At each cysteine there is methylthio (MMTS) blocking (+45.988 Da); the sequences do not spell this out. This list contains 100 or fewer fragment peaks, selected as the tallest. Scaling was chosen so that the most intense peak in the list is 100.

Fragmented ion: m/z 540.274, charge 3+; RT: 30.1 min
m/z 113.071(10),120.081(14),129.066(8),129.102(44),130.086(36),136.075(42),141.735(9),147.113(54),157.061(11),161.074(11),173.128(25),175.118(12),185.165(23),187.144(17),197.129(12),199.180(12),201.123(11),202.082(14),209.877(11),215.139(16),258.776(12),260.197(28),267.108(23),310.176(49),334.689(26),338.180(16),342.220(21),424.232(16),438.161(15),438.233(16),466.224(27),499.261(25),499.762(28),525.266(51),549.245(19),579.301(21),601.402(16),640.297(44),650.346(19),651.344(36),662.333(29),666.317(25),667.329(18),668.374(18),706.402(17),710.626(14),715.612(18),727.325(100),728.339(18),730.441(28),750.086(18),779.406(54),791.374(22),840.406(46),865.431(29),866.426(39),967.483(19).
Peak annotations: int GA = 129.07 | y1-H2O = 129.10 | y1-NH3 = 130.09 | immonium Y = 136.08 | y1 = 147.11 | a2 = 173.13 | b2 = 201.12 | int HE = 267.11 | y2 = 310.18 | int SIH = 338.18 | y4 = 438.23 | y5 = 525.27 | y6 = 640.30 | b6 = 651.34 | y7 = 727.33 | b14-NH3(2+) = 728.34 | b7 = 779.41 | y8 = 840.41
Putative IDs:
* LSIHEAQLSDSGAYK | 0.99
Bonds covered: 9 of 14 | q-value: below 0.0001 | Protein: LOW QUALITY PROTEIN: obscurin-like (LOC103507575, A0A3Q0IPJ2) | Residues: 4154-4168 | Protein's organism: Diaphorina citri | Order taken from the database: L1-S2, I3-A6, G12-A13

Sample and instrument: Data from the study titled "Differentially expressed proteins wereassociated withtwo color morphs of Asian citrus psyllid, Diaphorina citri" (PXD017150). Sample from Diaphorina citri. The digest was prepared with trypsin. Instrument: Q Exactive.